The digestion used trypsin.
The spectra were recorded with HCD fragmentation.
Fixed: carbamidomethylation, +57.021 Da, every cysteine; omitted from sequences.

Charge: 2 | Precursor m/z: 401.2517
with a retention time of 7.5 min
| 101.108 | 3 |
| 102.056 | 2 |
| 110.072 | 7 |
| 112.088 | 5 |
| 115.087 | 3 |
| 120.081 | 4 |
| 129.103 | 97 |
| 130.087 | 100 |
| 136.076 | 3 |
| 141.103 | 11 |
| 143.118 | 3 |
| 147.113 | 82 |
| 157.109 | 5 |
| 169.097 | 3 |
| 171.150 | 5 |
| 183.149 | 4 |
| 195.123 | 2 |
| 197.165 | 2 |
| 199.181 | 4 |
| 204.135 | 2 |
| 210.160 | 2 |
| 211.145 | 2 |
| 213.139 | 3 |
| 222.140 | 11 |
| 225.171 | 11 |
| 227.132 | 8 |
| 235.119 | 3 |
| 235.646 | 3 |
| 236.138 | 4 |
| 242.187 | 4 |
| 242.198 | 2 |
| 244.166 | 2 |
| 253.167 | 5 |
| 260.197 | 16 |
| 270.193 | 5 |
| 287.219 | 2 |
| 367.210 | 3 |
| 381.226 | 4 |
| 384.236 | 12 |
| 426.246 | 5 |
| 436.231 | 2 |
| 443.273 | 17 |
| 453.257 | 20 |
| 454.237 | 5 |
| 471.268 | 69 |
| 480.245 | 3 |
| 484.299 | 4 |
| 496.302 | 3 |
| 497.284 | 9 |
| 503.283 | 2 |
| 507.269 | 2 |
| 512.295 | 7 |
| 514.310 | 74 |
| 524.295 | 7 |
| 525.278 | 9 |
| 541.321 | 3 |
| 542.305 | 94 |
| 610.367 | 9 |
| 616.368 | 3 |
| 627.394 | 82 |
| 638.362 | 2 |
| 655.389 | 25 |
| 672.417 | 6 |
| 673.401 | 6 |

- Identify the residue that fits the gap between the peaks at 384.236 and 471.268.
  Gap: 87.032 | Match: serine (S) | Residue mass: 87.032

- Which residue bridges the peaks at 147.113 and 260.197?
  Here the gap is 113.084, a match for leucine or isoleucine (L/I) with its residue mass of 113.084.

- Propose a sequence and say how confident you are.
  RLNSALK
Confidence: almost certain

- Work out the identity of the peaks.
  K immonium (101.108), R-17 immonium (112.088), y1-18 (129.103), y1-17 (130.087), y1 (147.113), b4-18^2 (227.132), b4^2 (236.138), y2-18 (242.187), a2 (242.198), b2-17 (253.167), y2 (260.197), b2 (270.193), b3-17 (367.210), b3 (384.236), a4 (443.273), b4-18 (453.257), b4-17 (454.237), b4 (471.268), a5 (514.310), b5-18 (524.295), b5-17 (525.278), b5 (542.305), a6 (627.394), b6-17 (638.362), b6 (655.389)

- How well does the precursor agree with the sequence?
  Taking 401.2507 as the calculated m/z, the error equals +2.5 ppm.